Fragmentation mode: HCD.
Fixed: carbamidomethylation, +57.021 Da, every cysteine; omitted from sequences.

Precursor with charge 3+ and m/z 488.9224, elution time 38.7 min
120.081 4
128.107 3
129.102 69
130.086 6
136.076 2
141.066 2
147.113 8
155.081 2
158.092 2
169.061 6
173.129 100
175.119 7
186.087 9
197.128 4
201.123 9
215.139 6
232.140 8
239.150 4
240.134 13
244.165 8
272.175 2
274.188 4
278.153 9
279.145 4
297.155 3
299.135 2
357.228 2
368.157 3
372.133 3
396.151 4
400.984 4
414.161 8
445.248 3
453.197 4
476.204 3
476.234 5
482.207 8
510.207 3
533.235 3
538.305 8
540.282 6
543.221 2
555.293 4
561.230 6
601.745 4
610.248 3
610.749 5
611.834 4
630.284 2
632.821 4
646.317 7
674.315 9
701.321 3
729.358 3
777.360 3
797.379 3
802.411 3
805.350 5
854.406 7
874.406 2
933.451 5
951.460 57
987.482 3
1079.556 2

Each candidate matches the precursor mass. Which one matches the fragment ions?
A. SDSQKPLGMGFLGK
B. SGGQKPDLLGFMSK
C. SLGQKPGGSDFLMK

(C)

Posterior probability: 99%
Peaks accounted for: 120.081: imm(F), 129.102: y_1-H2O, 130.086: y_1-NH3, 147.113: y_1, 155.081: internal PG, 158.092: internal GQ-CO, 173.129: a_2, 186.087: internal GQ, 201.123: b_2, 240.134: b_3-H2O, 278.153: y_2, 299.135: internal PGGS, 414.161: internal PGGSD, 476.234: y_9++, 538.305: y_4, 540.282: y_10++, 561.230: internal PGGSDF, 632.821: y_12++, 797.379: y_7, 854.406: y_8, 933.451: y_9-H2O, 951.460: y_9, 1079.556: y_10